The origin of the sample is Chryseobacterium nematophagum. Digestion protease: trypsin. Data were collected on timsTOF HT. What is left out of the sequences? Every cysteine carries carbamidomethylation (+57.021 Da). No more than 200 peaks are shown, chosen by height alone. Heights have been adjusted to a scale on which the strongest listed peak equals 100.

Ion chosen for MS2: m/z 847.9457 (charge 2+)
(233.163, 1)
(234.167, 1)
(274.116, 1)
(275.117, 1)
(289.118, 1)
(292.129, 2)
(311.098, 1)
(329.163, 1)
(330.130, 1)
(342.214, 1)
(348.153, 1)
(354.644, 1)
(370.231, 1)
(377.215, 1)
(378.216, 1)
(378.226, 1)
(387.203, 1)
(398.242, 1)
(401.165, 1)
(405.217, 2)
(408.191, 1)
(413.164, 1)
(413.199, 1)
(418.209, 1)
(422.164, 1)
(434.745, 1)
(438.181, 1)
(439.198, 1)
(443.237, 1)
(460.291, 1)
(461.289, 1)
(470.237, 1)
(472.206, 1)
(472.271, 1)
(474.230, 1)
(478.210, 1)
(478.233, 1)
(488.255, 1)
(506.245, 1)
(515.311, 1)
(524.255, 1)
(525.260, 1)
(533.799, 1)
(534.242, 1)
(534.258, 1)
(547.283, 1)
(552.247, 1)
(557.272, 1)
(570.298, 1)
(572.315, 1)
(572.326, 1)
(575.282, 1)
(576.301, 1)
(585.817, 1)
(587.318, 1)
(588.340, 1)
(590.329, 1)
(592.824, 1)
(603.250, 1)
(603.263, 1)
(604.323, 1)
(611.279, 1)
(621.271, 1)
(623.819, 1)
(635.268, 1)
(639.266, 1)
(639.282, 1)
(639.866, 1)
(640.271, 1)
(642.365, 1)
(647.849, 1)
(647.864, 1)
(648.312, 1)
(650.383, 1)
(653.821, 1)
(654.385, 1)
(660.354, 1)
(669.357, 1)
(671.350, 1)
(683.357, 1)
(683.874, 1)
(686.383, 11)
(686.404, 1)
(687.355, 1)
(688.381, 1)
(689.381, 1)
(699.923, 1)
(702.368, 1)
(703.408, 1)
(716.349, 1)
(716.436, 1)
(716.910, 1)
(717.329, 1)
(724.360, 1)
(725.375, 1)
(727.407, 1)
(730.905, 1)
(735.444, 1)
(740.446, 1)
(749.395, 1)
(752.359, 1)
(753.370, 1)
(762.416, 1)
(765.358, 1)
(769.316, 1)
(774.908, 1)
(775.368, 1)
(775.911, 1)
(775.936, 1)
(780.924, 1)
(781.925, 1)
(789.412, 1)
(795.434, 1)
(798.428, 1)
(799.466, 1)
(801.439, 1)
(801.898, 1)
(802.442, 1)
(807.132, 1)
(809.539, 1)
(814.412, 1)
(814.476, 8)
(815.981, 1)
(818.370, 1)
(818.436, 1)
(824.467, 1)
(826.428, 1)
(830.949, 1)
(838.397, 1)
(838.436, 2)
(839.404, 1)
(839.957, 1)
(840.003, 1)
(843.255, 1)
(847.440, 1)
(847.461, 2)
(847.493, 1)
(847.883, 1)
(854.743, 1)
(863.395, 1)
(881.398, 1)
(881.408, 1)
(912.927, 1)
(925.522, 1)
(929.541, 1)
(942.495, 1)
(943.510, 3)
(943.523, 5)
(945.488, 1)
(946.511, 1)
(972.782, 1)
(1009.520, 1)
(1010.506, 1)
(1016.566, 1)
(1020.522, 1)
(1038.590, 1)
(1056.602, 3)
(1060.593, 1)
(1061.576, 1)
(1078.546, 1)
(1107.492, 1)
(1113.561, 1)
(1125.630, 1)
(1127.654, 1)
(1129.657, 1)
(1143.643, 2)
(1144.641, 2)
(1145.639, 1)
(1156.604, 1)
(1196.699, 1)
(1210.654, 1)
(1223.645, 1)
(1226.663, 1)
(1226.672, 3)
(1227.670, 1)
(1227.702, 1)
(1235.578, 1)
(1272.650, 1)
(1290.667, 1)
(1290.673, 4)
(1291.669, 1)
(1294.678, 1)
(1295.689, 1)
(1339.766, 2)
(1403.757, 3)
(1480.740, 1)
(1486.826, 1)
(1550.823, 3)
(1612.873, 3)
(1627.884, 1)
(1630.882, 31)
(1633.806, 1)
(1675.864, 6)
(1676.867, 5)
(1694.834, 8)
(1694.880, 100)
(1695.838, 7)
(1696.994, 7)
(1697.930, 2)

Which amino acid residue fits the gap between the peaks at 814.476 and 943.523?
The observed gap, 129.047, agrees with the residue mass of glutamate (E), 129.043.

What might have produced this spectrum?
GSFIM(+15.99)SLEKPETIAR
ID confidence: very strong, 99%
Could also be: none

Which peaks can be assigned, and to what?
b3-H2O	274.116
b3-H2O isotope	275.117
b3	292.129
y3-NH3	342.214
b4-H2O	387.203
b4	405.217
y4	460.291
a5	524.255
b5-H2O	534.242
b5	552.247
y10 2+	572.326
b6-CH4SO	575.282
b6-H2O	621.271
b6	639.282
y6-NH3	669.357
y6	686.383
b13 2+	725.375
b7	752.359
y7	814.476
b8-H2O	863.395
b8	881.408
y8-H2O	925.522
y8	943.523
y9-H2O	1038.590
y9	1056.602
y10-H2O	1125.630
y10	1143.643
y10 isotope	1144.641
y10 2nd isotope	1145.639
y11-CH4SO	1226.672
y11-CH4SO isotope	1227.670
y11-H2O	1272.650
y11	1290.673
y11 isotope	1291.669
y12-CH4SO	1339.766
y12	1403.757
y13-CH4SO	1486.826
y13	1550.823
precursor	1694.880

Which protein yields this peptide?
Insulinase family protein (D1631_15240, A0A3M7TJA9), residues 378 to 392; the same sequence is also encoded elsewhere (other genes: 1).

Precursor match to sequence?
By calculation the m/z is 847.9427, which means an error of +3.5 ppm.

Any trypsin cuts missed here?
Count: 0.